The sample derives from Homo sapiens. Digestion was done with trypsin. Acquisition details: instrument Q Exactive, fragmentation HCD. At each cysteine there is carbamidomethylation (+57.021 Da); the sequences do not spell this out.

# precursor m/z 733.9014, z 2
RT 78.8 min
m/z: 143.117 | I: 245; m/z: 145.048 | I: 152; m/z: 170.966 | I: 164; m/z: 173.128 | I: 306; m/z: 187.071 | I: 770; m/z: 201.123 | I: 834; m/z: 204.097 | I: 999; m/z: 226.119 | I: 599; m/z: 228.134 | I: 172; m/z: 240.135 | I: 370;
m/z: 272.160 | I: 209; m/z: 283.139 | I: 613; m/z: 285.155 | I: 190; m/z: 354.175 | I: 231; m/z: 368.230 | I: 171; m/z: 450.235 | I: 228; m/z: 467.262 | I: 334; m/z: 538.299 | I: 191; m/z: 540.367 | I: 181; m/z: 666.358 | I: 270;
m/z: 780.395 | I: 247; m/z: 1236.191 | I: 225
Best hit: GPQLAAQNLGISLAN
Match confidence: 0.90
Formula: C63H107N19O21
Calculated mass: 1465.7889 Da
Mass error: -0.4 ppm
Intensity explained: 77%
Cleavages seen: 6 of 14
Protein: Porphobilinogen deaminase (HMBS, P08397)
Residues: 326-340
Species: Homo sapiens
Neutral mass: 1465.788 Da
Residues the ladder does not order: G1-Q3, L4-A5, L9-L13, A14-N15
What each peak is: y2 (204.097), b3 (283.139), b5 (467.262), b6 (538.299), b7 (666.358), b8 (780.395), y2-NH3 (187.071), b5-NH3 (450.235), internal-IS-CO (173.128), internal-IS (201.123), internal-PQ (226.119), internal-NL (228.134), internal-SLA (272.160), internal-NLG (285.155)